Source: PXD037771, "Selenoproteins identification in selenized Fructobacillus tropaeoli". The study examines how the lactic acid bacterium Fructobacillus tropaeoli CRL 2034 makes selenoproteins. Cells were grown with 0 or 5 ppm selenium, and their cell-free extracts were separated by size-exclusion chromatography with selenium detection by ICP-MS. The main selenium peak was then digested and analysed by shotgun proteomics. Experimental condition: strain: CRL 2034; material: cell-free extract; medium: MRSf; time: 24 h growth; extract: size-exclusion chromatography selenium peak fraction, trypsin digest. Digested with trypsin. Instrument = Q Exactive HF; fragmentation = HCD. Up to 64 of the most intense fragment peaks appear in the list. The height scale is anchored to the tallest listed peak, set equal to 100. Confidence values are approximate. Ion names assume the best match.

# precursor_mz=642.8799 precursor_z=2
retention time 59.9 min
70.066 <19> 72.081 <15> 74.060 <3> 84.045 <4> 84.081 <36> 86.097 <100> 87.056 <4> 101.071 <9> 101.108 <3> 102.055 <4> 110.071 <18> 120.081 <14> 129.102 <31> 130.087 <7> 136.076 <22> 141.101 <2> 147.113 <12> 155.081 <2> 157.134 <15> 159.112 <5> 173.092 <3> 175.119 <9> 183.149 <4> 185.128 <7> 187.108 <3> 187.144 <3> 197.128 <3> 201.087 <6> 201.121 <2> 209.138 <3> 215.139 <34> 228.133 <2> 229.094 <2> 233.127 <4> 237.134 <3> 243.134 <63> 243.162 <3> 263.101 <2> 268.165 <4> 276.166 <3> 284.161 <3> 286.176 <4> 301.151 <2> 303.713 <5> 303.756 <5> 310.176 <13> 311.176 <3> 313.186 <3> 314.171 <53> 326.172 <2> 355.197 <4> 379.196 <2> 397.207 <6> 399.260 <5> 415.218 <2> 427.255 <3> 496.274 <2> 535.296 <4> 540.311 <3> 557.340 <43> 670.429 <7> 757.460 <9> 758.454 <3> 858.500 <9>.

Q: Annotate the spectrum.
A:
y1: 175.119
y2: 276.166
y5: 557.340
y6: 670.429
y7: 757.460
y8: 858.500
b2: 243.134
b3: 314.171
b4: 427.255
y5-NH3: 540.311
a2: 215.139
a3: 286.176
a4: 399.260
int(AL-CO): 157.134
int(EA-CO): 173.092
int(AL): 185.128
int(EA): 201.087
int(SI): 201.121
int(EALT): 415.218
P immonium: 70.066
T immonium: 74.060
E-H2O immonium: 84.045
L/I immonium: 86.097
E immonium: 102.055

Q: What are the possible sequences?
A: IEALTSIPALTR (very high, 99%)

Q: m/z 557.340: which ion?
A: What appears at m/z 557.340 is y5, namely the last 5 residues (PALTR), charge 1+.